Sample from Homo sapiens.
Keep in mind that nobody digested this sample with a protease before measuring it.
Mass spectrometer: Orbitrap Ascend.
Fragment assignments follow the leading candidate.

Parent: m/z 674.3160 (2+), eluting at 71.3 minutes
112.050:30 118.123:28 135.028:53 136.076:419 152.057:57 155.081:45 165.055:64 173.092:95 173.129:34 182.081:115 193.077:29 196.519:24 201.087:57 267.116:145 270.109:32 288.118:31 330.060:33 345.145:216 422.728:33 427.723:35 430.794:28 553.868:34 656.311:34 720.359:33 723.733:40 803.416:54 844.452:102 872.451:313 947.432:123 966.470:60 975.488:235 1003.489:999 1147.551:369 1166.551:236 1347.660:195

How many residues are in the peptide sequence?
Peptide length = 11 residues.

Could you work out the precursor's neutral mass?
Computed: 1346.617 Da. Method: (m/z − 1.00728) × 2.

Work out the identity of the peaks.
m/z 136.076: Y immonium
m/z 173.092: a2
m/z 182.081: y1
m/z 201.087: b2
m/z 270.109: b3-H2O
m/z 288.118: b3
m/z 345.145: y2
m/z 427.723: b8-H2O(2+)
m/z 844.452: a8
m/z 872.451: b8
m/z 947.432: y7
m/z 975.488: a9
m/z 1003.489: b9
m/z 1147.551: y9
m/z 1166.551: b10

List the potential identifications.
AESIDRTVMYY
Estimated confidence: confident, 99%

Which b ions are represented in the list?
b2, b3, b8, b9 and b10.

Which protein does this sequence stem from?
Amino acid transporter heavy chain SLC3A1 (SLC3A1, Q07837), residues 387 to 397.